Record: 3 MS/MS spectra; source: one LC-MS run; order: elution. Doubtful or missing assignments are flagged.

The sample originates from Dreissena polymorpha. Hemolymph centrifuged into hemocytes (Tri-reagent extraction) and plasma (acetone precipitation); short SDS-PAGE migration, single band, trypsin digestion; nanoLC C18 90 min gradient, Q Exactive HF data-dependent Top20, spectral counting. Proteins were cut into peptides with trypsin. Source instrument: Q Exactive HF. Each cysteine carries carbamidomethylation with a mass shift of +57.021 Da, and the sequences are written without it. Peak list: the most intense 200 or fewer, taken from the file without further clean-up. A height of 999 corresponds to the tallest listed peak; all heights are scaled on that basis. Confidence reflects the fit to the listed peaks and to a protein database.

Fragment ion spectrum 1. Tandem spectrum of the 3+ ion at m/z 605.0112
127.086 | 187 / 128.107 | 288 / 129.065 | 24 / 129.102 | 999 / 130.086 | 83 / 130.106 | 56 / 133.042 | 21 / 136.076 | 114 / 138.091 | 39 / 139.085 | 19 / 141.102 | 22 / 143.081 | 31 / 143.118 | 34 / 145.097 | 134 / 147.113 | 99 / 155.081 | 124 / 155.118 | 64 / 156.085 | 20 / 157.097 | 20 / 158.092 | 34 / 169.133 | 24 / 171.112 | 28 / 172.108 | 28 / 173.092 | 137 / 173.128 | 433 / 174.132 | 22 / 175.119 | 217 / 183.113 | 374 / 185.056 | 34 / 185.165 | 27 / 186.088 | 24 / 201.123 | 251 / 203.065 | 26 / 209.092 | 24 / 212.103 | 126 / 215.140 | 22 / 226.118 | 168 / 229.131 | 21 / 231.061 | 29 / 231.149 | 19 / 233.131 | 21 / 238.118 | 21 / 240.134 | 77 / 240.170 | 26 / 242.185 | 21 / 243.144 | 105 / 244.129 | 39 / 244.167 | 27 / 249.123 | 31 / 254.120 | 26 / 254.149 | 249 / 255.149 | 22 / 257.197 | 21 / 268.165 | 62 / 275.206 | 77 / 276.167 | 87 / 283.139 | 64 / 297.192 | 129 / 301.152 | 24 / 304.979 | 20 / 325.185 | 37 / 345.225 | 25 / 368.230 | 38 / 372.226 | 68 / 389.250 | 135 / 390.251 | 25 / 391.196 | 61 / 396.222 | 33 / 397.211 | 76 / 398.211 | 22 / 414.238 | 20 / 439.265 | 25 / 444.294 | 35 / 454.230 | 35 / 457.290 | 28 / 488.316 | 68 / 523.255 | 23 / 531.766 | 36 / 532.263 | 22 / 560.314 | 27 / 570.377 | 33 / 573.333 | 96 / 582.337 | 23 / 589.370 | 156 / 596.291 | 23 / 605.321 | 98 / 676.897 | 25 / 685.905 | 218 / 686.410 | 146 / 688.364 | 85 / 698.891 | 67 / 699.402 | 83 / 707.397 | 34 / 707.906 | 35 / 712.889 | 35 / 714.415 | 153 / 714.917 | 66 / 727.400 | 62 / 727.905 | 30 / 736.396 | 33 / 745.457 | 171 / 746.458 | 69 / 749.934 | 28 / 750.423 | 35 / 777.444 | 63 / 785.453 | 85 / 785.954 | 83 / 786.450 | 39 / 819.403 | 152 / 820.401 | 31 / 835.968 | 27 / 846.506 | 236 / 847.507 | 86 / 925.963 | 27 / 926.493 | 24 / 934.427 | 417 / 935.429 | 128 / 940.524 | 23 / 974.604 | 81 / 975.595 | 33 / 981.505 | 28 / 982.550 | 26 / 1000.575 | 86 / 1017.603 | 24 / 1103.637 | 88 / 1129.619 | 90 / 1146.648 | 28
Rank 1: [Carbamyl]-VTAAGPGLEKTGVTVNKK
Posterior probability: 85%
Cleavages seen: 14 of 17; Protein: Uncharacterized protein (DPMN_118122, A0A9D4JN80); Taxon: Dreissena polymorpha; Measured neutral mass: 1812.012 Da; Residues whose order the peaks leave open: P6-L8, G12-V13
Annotation:
- y(1), 147.113
- y(2), 275.206
- y(3), 389.250
- y(4), 488.316
- y(5), 589.370
- y(7), 745.457
- y(8), 846.506
- y(9), 974.604
- y(10), 1103.637
- y(13) 2+, 685.905
- y(14) 2+, 714.415
- y(15) 2+, 749.934
- y(16) 2+, 785.453
- y(17) 2+, 835.968
- b(1), 143.081
- b(2), 244.129
- b(15) 2+, 712.889
- y(1)-H2O, 129.102
- y(1)-NH3, 130.086
- y(2)-H2O, 257.197
- y(3)-NH3, 372.226
- y(13)-H2O 2+, 676.897
- b(2)-H2O, 226.118
- int(GPG), 212.103
- int(PGL), 268.165
- int(AGPG), 283.139
- int(TAAG), 301.152
- int(GPGL), 325.185
- int(VTVN), 414.238
- y(1)-H2O 13C, 130.106
- y(3) 13C, 390.251
- y(13) 2+ 13C, 686.410
- y(14) 2+ 13C, 714.917
- y(7) 13C, 746.458
- y(16) 2+ 13C, 785.954
- y(16) 2+ 13C2, 786.450
- y(8) 13C, 847.507

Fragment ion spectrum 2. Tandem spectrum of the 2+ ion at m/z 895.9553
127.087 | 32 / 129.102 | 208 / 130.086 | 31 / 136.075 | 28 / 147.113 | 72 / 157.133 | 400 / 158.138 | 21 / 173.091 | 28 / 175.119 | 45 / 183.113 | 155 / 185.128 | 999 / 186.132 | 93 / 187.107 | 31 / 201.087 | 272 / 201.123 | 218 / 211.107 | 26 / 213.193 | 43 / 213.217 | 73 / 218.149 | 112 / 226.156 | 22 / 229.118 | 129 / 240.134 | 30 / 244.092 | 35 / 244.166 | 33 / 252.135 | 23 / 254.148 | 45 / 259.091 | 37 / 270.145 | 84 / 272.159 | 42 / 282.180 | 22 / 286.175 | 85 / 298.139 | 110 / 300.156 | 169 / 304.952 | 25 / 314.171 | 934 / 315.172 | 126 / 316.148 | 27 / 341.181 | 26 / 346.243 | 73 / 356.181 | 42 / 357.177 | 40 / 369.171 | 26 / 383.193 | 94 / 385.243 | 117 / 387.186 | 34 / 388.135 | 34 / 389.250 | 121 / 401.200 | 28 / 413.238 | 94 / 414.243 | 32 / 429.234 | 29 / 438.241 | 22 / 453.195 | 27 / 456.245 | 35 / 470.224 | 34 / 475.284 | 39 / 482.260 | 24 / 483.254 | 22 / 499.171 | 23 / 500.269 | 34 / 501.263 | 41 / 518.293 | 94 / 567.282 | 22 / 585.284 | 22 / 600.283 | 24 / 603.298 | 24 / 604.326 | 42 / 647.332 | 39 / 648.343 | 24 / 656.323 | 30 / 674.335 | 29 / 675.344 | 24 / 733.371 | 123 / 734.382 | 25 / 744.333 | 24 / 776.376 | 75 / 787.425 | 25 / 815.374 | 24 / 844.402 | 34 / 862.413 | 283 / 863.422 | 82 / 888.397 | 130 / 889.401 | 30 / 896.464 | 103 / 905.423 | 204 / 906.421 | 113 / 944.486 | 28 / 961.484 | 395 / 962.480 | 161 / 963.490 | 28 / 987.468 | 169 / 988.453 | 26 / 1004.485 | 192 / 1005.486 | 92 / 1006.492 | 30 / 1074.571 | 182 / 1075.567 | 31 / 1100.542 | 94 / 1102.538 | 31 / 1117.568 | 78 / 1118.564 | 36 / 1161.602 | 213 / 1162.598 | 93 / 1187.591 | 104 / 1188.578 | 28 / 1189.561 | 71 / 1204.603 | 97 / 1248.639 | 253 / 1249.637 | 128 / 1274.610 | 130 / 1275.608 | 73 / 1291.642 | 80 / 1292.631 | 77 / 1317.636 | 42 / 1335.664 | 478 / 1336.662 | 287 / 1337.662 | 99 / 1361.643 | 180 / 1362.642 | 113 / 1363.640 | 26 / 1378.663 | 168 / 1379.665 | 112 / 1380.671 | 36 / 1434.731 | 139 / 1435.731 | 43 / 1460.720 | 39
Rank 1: LAEVSSSLVEEEEK[Carbamyl]AK
Posterior probability: 70%
Measured neutral mass: 1789.896 Da
Annotation:
- y(1), 147.113
- y(2), 218.149
- y(3), 389.250
- y(4), 518.293
- y(5), 647.332
- y(6), 776.376
- y(7), 905.423
- y(8), 1004.485
- y(9), 1117.568
- y(10), 1204.603
- y(11), 1291.642
- y(12), 1378.663
- b(2), 185.128
- b(3), 314.171
- b(4), 413.238
- b(5), 500.269
- b(7), 674.335
- b(8), 787.425
- y(1)-H2O, 129.102
- y(1)-NH3, 130.086
- y(2)-NH3, 201.123
- y(4)-NH3, 501.263
- y(7)-NH3, 888.397
- y(8)-NH3, 987.468
- y(9)-NH3, 1100.542
- y(10)-NH3, 1187.591
- y(11)-NH3, 1274.610
- y(12)-NH3, 1361.643
- y(13)-NH3, 1460.720
- b(5)-H2O, 482.260
- b(7)-H2O, 656.323
- a(2), 157.133
- a(3), 286.175
- a(4), 385.243
- int(AE-CO), 173.091
- int(VS), 187.107
- int(AE), 201.087
- int(EV-H2O), 211.107
- int(EV), 229.118
- int(EE), 259.091
- int(EVS-H2O), 298.139
- int(AEV), 300.156
- int(EVS), 316.148
- int(AEVS), 387.186
- int(EEE), 388.135
- int(SLVE), 429.234
- a(2) 13C, 158.138
- b(2) 13C, 186.132
- b(3) 13C, 315.172
- b(4) 13C, 414.243
- b(7) 13C, 675.344
- y(7)-NH3 13C, 889.401
- y(7) 13C, 906.421
- y(8) 13C, 1005.486
- y(8) 13C2, 1006.492
- y(9) 13C, 1118.564
- y(11)-NH3 13C, 1275.608
- y(12)-NH3 13C, 1362.642
- y(12)-NH3 13C2, 1363.640
- y(12) 13C, 1379.665
- y(12) 13C2, 1380.671

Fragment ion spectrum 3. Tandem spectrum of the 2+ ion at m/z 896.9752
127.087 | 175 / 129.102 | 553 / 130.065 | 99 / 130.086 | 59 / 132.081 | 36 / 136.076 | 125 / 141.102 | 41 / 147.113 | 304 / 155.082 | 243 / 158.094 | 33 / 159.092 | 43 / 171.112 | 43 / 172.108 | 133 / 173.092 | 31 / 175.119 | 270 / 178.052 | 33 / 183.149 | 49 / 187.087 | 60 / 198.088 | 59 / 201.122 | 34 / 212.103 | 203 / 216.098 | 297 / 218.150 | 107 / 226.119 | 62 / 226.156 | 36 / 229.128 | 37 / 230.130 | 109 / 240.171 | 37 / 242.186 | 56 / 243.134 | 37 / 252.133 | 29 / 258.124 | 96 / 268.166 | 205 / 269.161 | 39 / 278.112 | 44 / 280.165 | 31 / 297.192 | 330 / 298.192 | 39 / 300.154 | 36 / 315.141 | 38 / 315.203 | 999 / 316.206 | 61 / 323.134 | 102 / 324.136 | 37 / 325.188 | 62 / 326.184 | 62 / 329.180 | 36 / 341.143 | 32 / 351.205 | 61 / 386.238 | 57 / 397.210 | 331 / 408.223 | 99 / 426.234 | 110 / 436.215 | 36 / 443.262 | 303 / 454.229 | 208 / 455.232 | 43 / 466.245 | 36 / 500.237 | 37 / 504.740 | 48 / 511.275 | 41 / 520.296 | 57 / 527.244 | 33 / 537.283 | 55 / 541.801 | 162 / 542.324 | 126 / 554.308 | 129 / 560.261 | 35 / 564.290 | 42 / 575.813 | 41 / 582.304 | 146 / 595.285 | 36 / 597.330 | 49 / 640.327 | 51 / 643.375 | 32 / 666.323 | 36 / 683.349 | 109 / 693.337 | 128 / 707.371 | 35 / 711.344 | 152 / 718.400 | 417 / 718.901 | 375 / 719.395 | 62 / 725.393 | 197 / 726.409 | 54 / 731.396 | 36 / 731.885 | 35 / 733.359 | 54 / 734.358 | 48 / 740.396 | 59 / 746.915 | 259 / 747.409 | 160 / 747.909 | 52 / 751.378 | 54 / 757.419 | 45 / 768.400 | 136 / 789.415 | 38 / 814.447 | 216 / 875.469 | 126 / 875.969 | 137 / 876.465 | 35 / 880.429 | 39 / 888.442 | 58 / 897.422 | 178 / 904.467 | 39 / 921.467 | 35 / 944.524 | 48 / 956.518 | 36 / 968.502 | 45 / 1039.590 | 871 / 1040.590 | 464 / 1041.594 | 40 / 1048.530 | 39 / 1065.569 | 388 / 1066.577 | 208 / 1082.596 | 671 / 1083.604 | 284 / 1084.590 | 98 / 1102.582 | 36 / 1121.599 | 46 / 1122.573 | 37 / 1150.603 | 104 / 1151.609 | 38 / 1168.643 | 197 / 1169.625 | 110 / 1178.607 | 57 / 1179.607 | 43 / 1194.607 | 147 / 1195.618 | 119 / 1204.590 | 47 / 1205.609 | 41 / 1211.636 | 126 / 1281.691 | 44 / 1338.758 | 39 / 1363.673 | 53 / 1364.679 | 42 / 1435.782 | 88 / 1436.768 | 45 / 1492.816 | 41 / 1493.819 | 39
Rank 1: none found
Measured neutral mass: 1791.936 Da